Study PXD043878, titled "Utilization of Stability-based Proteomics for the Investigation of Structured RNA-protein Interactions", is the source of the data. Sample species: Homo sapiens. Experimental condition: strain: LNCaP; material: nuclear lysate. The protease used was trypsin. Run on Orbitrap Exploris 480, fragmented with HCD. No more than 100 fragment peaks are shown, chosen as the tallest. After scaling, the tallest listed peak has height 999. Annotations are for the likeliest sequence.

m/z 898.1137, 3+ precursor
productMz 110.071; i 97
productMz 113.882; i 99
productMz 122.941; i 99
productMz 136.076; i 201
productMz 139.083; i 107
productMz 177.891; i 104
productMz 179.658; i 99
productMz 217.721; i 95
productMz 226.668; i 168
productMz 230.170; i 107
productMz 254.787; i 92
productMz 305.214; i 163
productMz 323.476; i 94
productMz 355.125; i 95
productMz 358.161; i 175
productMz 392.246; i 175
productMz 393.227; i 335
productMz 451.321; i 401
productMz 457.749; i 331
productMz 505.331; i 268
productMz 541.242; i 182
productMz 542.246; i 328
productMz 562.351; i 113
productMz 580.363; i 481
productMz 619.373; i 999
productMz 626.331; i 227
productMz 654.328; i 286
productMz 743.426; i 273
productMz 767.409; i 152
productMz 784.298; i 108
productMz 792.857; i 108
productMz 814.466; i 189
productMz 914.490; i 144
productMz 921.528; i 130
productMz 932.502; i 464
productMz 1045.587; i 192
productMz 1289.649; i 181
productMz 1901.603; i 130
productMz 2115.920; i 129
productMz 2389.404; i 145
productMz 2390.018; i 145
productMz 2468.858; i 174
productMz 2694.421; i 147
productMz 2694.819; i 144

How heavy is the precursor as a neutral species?
Neutral mass: 2691.319 Da; formula: (m/z − 1.00728) × 3.

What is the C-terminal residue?
Lysine, i.e. K.

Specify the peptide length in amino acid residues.
Residues: 18.

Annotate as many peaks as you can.
- 451.321: y1 +K(tmtpro)
- 580.363: y2 +E
- 743.426: y3 +Y
- 814.466: y4 +A
- 505.331: b2 +(tmtpro)-LS
- 619.373: b3 +N
- 932.502: b6 +PSE
- 1045.587: b7 +L
- 1289.649: b9 +DE
- 562.351: y2-18
- 914.490: b6-18
- 358.161: internal-ELD
- 542.246: internal-PSELD
- 136.076: imm Y
- 305.214: tag ion

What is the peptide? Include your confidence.
(tmtpro)-LSNPSELDELMSEEAYEK(tmtpro)
Conf.: 0.98

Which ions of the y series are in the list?
y1, y2, y3 and y4.